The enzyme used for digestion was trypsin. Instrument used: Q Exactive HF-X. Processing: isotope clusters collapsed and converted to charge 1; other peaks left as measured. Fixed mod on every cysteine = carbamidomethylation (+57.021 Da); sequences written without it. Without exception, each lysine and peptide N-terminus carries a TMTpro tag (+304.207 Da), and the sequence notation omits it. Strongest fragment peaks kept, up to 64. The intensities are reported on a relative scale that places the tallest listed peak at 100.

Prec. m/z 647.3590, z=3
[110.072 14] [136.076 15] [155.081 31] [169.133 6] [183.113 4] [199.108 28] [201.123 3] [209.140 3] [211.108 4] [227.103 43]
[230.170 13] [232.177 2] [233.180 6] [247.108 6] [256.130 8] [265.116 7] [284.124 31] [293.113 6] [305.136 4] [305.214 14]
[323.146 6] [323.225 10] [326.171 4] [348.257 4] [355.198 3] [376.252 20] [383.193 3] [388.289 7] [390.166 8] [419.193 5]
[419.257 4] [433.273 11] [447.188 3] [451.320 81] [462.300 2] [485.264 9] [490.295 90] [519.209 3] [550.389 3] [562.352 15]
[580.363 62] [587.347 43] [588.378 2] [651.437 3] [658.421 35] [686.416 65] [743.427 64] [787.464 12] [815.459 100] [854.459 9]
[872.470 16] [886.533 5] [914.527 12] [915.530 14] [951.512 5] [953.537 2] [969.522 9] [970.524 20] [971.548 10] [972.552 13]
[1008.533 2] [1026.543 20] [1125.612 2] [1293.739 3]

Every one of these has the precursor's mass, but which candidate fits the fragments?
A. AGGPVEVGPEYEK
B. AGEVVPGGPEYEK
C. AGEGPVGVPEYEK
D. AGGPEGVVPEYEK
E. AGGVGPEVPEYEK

AGGPVEVGPEYEK, listed as A. b and y ions matched in the spectrum: 16 for A, 11 for B, 11 for C, 11 for D and 10 for E.

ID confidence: secure
Labelled peaks: y1 +K = 451.320, y2 +E = 580.363, y3 +Y = 743.427, y4 +E = 872.470, y5 +P = 969.522, y5 2+ = 485.264, y6 +G = 1026.543, y7 +V = 1125.612, b1 +A = 376.252, b2 +G = 433.273, b3 +G = 490.295, b4 +P = 587.347, b5 +V = 686.416, b6 +E = 815.459, b7 +V = 914.527, b8 +G = 971.548, y2-H2O = 562.352, y4-H2O = 854.459, y5-H2O = 951.512, y6-H2O = 1008.533, b8-H2O = 953.537, a1 = 348.257, a3 = 462.300, a5 = 658.421, a6 = 787.464, a7 = 886.533, internal-GP = 155.081, internal-PE-CO = 199.108, internal-PE = 227.103, internal-GPE = 284.124, internal-EY = 293.113, internal-PVE = 326.171, internal-GPVE = 383.193, internal-PEY = 390.166, internal-GPEY = 447.188, internal-PEYE = 519.209, immonium Y = 136.076, tag ion = 305.214, b7 M+1 = 915.530, b8 M+1 = 972.552